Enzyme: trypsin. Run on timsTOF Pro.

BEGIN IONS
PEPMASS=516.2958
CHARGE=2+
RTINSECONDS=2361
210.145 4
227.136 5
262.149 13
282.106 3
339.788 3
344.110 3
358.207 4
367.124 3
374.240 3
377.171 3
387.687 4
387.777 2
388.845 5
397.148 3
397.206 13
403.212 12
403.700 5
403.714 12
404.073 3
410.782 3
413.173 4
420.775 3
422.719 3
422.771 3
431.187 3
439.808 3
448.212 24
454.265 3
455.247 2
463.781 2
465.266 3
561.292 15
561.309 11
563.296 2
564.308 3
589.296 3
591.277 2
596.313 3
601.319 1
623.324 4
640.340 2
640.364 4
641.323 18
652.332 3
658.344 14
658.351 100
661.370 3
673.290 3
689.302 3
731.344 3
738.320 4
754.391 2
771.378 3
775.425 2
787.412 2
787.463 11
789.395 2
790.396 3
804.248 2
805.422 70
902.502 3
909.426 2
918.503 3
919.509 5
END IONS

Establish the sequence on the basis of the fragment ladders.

A neutral mass of 1030.577 Da follows from the precursor at m/z 516.2958 with charge 2+.

The y series is read from the C-terminus and starts from water plus a proton (19.018):
y2 262.149: +243.131 = tentatively D + K, or R + S, order unknown
y3 377.171: +115.022 = D
y4 448.212: +71.041 = A
y5 561.292: +113.080 = L/I
y6 658.351: +97.059 = P
y7 805.422: +147.071 = F
y8 918.503: +113.081 = L/I
What is left from the last y ion to MH+: 113.08 = L/I

These singly charged ions give only part of the sequence: LLFPLAD<gap 243.131>. Any L could be I.

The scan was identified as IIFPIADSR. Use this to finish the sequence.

Gap 243.131 -> SR (243.133)
The peptide's calculated mass is 1030.581 Da.

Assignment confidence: almost certain
Ions assigned:
262.15,y2
358.21,int(IFP)
374.24,b3
377.17,y3
397.21,int(PIAD)
403.21,y7 2+
403.71,y7 2+ isotope
431.19,y4-NH3
448.21,y4
561.29,y5
640.34,y6-H2O
641.32,y6-NH3
658.35,y6
787.41,y7-H2O
805.42,y7
918.50,y8